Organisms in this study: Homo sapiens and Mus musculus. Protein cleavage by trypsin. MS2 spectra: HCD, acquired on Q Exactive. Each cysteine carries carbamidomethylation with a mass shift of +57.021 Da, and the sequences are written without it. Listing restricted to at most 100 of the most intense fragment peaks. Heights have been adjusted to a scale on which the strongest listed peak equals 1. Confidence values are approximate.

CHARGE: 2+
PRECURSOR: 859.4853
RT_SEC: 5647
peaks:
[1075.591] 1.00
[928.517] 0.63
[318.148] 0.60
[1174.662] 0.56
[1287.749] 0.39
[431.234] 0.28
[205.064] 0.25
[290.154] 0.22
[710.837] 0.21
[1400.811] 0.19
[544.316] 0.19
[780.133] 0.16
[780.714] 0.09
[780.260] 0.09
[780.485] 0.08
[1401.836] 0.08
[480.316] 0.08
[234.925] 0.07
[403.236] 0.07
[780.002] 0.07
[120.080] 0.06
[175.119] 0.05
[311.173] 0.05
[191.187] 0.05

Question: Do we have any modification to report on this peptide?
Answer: Yes. On the peptide: oxidation on M1.

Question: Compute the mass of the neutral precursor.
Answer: Neutral mass = 2 × (m/z − 1.00728) = 1716.956 Da.

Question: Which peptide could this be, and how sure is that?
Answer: M[Oxidation]GLLLVFPLIQSQSR (99%)

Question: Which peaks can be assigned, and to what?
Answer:
175.119	y1
928.517	y8
1075.591	y9
1174.662	y10
1287.749	y11
1400.811	y12
205.064	b2
318.148	b3
431.234	b4
544.316	b5
480.316	b5-CH4SO
290.154	a3
403.236	a4
120.080	imm F